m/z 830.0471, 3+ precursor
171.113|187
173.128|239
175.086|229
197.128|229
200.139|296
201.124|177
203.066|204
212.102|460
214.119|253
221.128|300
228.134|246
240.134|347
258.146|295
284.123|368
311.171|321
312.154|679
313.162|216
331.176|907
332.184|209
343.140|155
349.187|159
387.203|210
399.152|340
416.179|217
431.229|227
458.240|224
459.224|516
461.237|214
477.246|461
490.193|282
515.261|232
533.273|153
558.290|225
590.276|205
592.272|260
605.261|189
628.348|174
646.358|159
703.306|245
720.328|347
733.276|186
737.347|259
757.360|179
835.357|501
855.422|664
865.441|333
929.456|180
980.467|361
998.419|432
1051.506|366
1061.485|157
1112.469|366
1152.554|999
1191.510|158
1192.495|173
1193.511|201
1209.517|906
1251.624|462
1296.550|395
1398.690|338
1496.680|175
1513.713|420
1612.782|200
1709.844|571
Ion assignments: 349.187 is y2 | 477.246 is y4 | 592.272 is y5 | 720.328 is y6 | 835.357 is y7 | 998.419 is y8 | 1112.469 is y9 | 1209.517 is y10 | 605.261 is y10++ | 1296.550 is y11 | 171.113 is b2 | 258.146 is b3 | 646.358 is b7 | 331.176 is y2-H2O | 703.306 is y6-NH3 | 1191.510 is y10-H2O | 1192.495 is y10-NH3 | 240.134 is b3-H2O | 628.348 is b7-H2O | 1061.485 is b10-H2O | 490.193 is internal PNYD | 733.276 is internal PNYDQD
Candidate: IGSIFGAWC[Carbamidomethyl]SLSPNYDQDGAW[Oxidation]K
Estimated confidence: 0.75
Measured neutral mass: 2487.119 Da

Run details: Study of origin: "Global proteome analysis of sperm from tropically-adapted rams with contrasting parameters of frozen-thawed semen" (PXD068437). The sample was taken from Ovis aries. Recorded for this sample: strain: hair sheep. Digestion was done with trypsin. Instrument used: Q Exactive Plus.